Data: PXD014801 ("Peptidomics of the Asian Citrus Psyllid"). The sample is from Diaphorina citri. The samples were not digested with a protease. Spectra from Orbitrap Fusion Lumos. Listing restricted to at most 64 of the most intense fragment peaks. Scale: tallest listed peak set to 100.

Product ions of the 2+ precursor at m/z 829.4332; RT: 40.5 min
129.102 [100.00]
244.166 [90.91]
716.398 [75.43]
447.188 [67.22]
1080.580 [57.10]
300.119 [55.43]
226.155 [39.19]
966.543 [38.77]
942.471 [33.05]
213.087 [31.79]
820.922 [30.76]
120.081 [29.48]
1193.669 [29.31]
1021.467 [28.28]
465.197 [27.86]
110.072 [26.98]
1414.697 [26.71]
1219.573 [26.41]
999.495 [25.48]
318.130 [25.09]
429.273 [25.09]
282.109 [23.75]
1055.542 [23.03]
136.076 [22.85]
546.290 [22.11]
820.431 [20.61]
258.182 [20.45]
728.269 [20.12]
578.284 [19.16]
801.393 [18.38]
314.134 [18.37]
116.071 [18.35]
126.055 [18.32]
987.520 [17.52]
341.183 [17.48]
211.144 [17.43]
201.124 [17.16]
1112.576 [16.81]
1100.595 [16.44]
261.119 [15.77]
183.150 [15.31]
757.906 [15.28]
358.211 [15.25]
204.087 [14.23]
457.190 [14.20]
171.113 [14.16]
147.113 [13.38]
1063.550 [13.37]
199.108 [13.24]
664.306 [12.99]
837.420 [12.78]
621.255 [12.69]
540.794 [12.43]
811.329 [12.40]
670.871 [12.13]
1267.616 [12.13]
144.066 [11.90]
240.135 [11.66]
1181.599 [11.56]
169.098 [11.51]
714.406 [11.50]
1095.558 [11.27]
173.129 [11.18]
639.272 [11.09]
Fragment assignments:
y1 +K: 147.113
y2 +P: 244.166
y3 +N: 358.211
y5 +ST: 546.290
y7 +GL: 716.398
y9 +HL: 966.543
y10 +N: 1080.580
y10(2+): 540.794
y11 +I: 1193.669
y12(2+) +F: 670.871
y14(2+) +SS: 757.906
b1 +(ac)-T: 144.066
b3 +SS: 318.130
b4 +F: 465.197
b5 +I: 578.284
b8 +NHL: 942.471
b9 +G: 999.495
b10 +L: 1112.576
b13 +STN: 1414.697
y1-H2O: 129.102
y2-H2O: 226.155
y3-NH3: 341.183
y10-NH3: 1063.550
b2-H2O: 213.087
b3-H2O: 300.119
b4-H2O: 447.188
b10-NH3: 1095.558
b11-H2O: 1181.599
a1: 116.071
parent-H2O(2+): 820.431
parent-NH3(2+): 820.922
int LG: 171.113
int LS-CO: 173.129
int LS: 201.124
imm. H: 110.072
imm. F: 120.081
Candidates, best first:
  (ac)-TSSFINHLGLSTNPK 0.99
Mods: acetylation on the N-terminus; Elemental formula: C73H116N20O24; Precursor mass error: +2.8 ppm; Intensity explained: 69%; Bond coverage: 11 of 14; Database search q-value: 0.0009; Measured neutral mass: 1656.852 Da; Residues whose order the peaks leave open: H7-L8, S11-T12